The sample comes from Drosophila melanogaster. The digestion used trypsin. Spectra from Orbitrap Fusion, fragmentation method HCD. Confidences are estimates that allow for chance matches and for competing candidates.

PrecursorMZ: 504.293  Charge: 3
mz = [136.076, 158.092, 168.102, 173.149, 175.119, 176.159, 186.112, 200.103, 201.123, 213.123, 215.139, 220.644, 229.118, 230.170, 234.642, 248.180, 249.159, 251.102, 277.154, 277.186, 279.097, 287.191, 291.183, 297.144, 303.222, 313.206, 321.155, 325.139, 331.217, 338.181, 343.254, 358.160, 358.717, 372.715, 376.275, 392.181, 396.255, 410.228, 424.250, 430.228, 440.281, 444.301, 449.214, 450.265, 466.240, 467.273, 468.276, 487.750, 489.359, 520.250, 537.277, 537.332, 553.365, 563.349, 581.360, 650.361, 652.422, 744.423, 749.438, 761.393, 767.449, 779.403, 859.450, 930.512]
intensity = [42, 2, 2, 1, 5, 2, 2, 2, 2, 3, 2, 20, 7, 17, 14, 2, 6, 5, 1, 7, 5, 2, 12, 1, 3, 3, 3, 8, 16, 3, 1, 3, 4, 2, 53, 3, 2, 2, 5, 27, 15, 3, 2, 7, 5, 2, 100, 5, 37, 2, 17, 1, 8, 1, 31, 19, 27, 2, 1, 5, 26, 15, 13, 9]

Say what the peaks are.
y1 +K(tmt) (376.275), y2 +L (489.359), y3 +Y (652.422), y4 +D (767.449), y5 +Y (930.512), b1 +(tmt)-T (331.217), b2 +H (468.276), b2++ (234.642), b3 +L (581.360), b3++ (291.183), b4 +Y (744.423), b4++ (372.715), b5 +D (859.450), b5++ (430.228), y4-H2O (749.438), b2-H2O (450.265), b3-H2O (563.349), a1 (303.222), a2 (440.281), a3 (553.365), internal-LY-CO (249.159), internal-YD-CO (251.102), internal-LY (277.154), internal-YD (279.097), internal-LYD (392.181), imm. Y (136.076), intact tag (230.170)

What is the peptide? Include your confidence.
(tmt)-THLYDYLK(tmt)
Conf.: confident, 99%

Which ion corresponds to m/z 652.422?
m/z 652.422 is labelled y3, which refers to the last 3 residues (YLK), charge 1+.

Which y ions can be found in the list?
y1, y2, y3, y4 and y5.

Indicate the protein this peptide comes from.
Nucleolar protein 58 (nop5, Q9VM69), residues 270 to 277; it is shared, with other genes numbering 1.

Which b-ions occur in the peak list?
b1, b2, b3, b4 and b5.